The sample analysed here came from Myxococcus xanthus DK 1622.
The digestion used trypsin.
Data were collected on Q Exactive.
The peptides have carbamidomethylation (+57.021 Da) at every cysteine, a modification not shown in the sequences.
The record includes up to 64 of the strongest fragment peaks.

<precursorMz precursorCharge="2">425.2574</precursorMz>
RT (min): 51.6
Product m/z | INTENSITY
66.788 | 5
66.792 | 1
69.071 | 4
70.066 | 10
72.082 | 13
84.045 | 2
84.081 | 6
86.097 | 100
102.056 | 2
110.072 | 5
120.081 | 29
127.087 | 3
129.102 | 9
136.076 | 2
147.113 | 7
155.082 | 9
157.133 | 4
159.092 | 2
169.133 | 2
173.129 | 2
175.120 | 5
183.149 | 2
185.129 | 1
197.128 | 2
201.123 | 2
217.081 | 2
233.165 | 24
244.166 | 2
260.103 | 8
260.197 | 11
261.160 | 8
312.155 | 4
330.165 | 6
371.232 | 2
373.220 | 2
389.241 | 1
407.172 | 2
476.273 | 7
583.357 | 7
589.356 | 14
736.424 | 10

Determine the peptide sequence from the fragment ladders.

For the precursor at m/z 425.2574 in charge state 2+, the neutral mass is 848.500 Da.

y series from the C-terminal end, starting value H2O + H+ (19.018):
y1 147.113: +128.095 = K
y2 260.197: +113.084 = L/I
y3 389.241: +129.044 = E
y4 476.273: +87.032 = S
y5 589.356: +113.083 = L/I
y6 736.424: +147.068 = F
From the final y ion to the full peptide (MH+): 113.08 = L/I

Matched peptide: IFISELK. Calculated mass: 848.501 Da. Telling L from I takes more than these masses.

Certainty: 99%
Matched peaks:
84.045 immonium E-18
84.081 immonium K-17
86.097 immonium L/I
102.056 immonium E
120.081 immonium F
129.102 y1-18
147.113 y1
173.129 int. IS-28
201.123 int. IS
217.081 int. SE
233.165 a2
260.197 y2
261.160 b2
312.155 int. ISE-18
330.165 int. ISE
371.232 y3-18
389.241 y3
476.273 y4
589.356 y5
736.424 y6